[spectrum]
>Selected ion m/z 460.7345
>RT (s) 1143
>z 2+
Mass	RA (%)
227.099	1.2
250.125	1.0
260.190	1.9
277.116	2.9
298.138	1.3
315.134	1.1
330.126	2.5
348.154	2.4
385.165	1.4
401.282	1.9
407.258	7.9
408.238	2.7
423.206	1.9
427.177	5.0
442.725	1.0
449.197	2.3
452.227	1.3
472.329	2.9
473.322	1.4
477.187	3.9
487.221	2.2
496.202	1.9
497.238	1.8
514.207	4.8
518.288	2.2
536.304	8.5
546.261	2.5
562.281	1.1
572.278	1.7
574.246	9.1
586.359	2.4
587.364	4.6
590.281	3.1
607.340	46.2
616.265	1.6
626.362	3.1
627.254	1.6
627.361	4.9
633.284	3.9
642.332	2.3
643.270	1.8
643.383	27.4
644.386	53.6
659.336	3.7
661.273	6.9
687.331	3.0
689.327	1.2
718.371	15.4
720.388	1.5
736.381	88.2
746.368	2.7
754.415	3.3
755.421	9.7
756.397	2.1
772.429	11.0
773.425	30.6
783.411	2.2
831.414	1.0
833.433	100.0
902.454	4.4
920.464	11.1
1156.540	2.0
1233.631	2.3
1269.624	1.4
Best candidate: SPEAEFLK
Estimated confidence: 0.99
Could also be: none close
Theoretical neutral mass: 919.4651 Da
Precursor mass error: -11.6 ppm
Explained intensity: 61%
Bonds covered: 6 of 7
Protein match: NAD(P)-binding protein (PDIGIT_LOCUS2719, A0A9W4XR56)
Organism: Periconia digitata
Cleavage: one end was not made by the enzyme
Residues the ladder does not order: L7-K8
Fragment matches:
* 260.190 = y2 +LK
* 407.258 = y3 +F
* 536.304 = y4 +E
* 607.340 = y5 +A
* 736.381 = y6 +E
* 833.433 = y7 +P
* 385.165 = b4
* 514.207 = b5 +E
* 661.273 = b6 +F
* 518.288 = y4-H2O
* 718.371 = y6-H2O
* 496.202 = b5-H2O
* 643.270 = b6-H2O
* 633.284 = a6
* 452.227 = precursor-NH3++
* 920.464 = precursor
* 227.099 = int(PE)
* 277.116 = int(EF)
* 298.138 = int(PEA)
* 330.126 = int(EAE)
* 348.154 = int(AEF)
* 427.177 = int(PEAE)
* 574.246 = int(PEAEF)
* 687.331 = int(PEAEFL)

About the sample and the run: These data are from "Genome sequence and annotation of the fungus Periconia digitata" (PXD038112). The sample comes from Periconia digitata. Sample details: strain: Y3 (CNCM I-4278); material: mycelium. Peptides were generated by digestion with trypsin. Acquired on timsTOF Pro.